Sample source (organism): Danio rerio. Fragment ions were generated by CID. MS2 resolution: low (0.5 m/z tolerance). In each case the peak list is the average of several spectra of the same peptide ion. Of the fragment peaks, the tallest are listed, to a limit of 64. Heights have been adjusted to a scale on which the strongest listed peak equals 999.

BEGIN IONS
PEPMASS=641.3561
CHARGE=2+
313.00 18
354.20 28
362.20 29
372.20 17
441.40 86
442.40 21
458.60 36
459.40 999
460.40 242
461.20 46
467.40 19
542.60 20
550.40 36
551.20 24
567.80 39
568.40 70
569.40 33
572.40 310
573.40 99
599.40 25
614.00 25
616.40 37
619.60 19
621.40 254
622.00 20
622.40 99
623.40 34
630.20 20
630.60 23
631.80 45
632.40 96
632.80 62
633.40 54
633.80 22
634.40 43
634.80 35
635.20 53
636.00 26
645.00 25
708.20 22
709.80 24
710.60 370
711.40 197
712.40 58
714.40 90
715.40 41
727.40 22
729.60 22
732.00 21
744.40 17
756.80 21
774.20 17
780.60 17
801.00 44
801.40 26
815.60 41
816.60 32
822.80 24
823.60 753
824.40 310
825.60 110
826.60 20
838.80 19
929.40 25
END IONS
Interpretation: E[Glu->pyro-Glu]IELTAALPSQK (99%)
Mods: cyclisation to pyroglutamate on E1 | Stretches of unproven order: E1-E3, P9-K12
Fragment ions: 459.40 y4 | 572.40 y5 | 714.40 y7 | 815.60 y8 | 354.20 b3 | 467.40 b4 | 568.40 b5 | 710.60 b7 | 823.60 b8 | 441.40 y4-H2O | 550.40 b5-H2O | 621.40 b6-H2O | 632.40 p-H2O++ | 460.40 y4 iso1 | 569.40 b5 iso1 | 573.40 y5 iso1 | 711.40 b7 iso1 | 715.40 y7 iso1 | 824.40 b8 iso1